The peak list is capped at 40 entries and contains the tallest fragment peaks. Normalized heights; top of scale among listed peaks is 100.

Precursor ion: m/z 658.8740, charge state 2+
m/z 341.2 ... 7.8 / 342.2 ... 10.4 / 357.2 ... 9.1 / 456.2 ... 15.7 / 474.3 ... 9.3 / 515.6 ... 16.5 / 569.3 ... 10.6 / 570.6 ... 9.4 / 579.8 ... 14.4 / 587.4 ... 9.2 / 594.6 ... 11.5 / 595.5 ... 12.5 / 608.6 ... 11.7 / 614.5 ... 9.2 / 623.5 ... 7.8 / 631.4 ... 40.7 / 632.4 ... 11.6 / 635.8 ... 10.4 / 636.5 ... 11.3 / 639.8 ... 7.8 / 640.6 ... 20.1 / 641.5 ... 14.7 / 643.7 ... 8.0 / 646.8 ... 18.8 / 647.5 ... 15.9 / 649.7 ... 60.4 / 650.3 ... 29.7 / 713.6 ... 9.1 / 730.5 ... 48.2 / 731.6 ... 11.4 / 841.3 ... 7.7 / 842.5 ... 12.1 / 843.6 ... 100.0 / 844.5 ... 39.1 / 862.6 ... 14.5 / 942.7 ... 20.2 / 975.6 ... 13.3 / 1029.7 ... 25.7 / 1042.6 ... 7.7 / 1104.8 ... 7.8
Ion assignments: 631.4 [y5+], 730.5 [y6+ +V], 843.6 [y7+ +I], 942.7 [y8+ +V], 1029.7 [y9+ +S], 515.6 [y9++], 579.8 [y10++ +E], 608.6 [y11++ +G], 474.3 [b5+], 587.4 [b6+ +I], 1042.6 [b10+], 357.2 [b4-H2O+], 456.2 [b5-H2O+], 569.3 [b6-H2O+], 649.7 [precursor-H2O++], 632.4 [y5+ isotope], 731.6 [y6+ isotope], 844.5 [y7+ isotope]
Possible identities:
  TGESVIVNEIKK (99%)
Calculated mass: 1315.7347 Da
Explained intensity: 63%
Bond coverage: 8 of 11

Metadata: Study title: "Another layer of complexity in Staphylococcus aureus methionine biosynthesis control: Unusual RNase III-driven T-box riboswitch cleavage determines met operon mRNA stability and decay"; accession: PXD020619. Organism of origin: Staphylococcus aureus subsp. aureus str. Newman. Sample conditions: strain: Newman; material: cells; medium: chemically defined medium without methionine; treatment: methionine addition after methionine deprivation; dose: 10 mM methionine; time: 240 min after methionine addition; method: Orbitrap Elite, label-free. Proteolytic enzyme: trypsin. The data were collected using CID fragmentation. The fragment scans are low resolution (about ±0.5 m/z).